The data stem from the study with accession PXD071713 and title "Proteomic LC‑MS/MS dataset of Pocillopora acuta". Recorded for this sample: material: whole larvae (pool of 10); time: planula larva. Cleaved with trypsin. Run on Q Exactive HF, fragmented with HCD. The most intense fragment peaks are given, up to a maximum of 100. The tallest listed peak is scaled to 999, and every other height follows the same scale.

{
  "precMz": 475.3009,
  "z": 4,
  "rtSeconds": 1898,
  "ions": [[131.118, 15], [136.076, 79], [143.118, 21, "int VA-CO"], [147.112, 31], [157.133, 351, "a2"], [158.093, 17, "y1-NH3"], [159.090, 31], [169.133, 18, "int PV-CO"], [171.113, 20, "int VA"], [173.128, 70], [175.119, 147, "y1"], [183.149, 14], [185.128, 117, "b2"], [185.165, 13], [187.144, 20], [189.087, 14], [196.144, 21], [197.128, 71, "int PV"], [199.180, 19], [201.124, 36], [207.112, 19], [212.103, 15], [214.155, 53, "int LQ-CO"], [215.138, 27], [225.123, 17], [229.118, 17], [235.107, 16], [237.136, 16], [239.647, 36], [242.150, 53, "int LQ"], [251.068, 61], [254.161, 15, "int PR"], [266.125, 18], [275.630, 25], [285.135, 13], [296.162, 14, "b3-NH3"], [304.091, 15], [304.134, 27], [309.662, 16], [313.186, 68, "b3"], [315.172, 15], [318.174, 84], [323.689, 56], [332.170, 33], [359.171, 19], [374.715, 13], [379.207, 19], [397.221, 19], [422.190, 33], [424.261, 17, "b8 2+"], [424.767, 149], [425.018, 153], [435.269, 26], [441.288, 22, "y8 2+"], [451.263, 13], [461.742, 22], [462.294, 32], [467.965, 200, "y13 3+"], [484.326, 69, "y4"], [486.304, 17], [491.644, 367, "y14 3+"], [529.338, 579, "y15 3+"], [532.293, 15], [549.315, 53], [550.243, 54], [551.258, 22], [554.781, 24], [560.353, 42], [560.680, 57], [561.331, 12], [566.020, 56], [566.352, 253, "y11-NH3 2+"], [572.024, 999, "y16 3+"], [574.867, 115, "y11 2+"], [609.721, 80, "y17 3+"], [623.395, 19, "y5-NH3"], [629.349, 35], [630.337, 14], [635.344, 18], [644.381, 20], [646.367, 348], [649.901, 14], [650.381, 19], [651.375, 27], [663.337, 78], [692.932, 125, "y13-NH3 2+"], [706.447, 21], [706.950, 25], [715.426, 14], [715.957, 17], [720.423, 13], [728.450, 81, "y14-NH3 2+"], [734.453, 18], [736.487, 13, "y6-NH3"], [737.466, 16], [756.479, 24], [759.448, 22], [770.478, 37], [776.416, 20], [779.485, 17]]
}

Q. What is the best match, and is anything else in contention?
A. ALQIAPRPVAGALRPIVR, 0.99
Likely co-fragmented peptide: FHHQLLPNFLR [z=3] - b2 285.135, b3 422.190, y3 435.269, y4 549.315, y5 646.367, b5 663.337, y6 759.448, b6 776.416